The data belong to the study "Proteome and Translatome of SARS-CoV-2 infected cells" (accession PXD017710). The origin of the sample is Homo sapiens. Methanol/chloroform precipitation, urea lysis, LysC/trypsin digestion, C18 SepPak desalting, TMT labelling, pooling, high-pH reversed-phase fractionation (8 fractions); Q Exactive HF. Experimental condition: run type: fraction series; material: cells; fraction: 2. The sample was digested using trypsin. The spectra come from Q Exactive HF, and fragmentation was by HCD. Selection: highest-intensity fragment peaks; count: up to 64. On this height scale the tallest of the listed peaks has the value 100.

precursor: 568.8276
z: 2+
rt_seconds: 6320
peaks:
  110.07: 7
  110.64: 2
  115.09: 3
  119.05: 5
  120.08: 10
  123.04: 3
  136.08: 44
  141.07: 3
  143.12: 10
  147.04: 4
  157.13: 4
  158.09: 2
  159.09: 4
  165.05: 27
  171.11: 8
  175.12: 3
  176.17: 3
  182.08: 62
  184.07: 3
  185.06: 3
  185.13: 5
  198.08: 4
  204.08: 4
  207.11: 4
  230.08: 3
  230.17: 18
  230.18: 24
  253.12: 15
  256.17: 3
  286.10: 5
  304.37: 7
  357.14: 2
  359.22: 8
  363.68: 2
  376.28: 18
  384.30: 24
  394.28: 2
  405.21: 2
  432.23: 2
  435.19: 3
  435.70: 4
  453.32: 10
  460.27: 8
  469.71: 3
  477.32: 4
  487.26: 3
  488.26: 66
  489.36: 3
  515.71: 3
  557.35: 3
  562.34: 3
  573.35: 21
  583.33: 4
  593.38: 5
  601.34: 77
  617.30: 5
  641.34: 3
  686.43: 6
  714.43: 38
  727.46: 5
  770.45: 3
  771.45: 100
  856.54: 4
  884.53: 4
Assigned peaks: y1 (182.08), y2 (253.12), b1 (359.22), b2 (488.26), b3 (601.34), b4 (714.43), b5 (771.45), b6 (884.53), b3-H2O (583.33), a2 (460.27), a3 (573.35), a4 (686.43), a6 (856.54), internal IG-CO (143.12), internal IA-CO (157.13), internal IG (171.11), internal IA (185.13), imm(Y) (136.08), tag ion (230.17)
Rank 1: [TMT6plex]-EELIGIAY (confidence 90%)
Modifications: a TMT 6/10/11-plex tag on the N-terminus; Molecular formula: C50[13C]4H86N9[15N]O16; Precursor mass error: +6.9 ppm; Intensity explained: 67%; Backbone bonds with an ion: 7 of 7